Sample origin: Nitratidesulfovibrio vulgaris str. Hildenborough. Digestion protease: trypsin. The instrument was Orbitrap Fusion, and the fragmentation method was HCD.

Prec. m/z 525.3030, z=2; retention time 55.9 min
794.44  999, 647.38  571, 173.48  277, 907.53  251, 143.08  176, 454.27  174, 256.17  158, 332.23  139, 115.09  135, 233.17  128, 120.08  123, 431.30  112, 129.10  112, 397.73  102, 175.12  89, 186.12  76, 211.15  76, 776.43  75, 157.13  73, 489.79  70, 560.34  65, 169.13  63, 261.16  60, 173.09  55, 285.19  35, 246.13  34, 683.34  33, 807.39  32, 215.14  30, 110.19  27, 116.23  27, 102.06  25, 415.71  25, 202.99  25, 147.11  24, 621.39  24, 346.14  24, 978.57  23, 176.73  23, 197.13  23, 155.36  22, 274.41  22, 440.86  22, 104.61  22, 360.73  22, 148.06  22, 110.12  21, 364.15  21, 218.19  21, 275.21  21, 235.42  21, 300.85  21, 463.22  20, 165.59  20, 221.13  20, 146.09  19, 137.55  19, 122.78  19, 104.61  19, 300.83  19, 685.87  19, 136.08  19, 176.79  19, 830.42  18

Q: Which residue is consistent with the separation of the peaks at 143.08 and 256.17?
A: The two peaks differ by 113.09; this matches leucine or isoleucine (L/I), residue mass 113.08.

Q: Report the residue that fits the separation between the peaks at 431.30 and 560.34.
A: Observed difference: 129.04. Matching residue: glutamate (E). Residue mass: 129.04.

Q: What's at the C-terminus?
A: Lysine [K].

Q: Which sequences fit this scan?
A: AAIFSEVGKK
Confidence: almost certain, 99%

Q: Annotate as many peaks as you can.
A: 147.11: y1, 275.21: y2, 332.23: y3, 431.30: y4, 560.34: y5, 647.38: y6, 794.44: y7, 397.73: y7++, 907.53: y8, 454.27: y8++, 978.57: y9, 489.79: y9++, 143.08: b2, 256.17: b3, 129.10: y1-H2O, 776.43: y7-H2O, 115.09: a2, 186.12: int(GK), 233.17: int(IF-CO), 261.16: int(IF), 285.19: int(VGK), 346.14: int(FSE-H2O), 364.15: int(FSE), 463.22: int(FSEV), 102.06: immonium E, 120.08: immonium F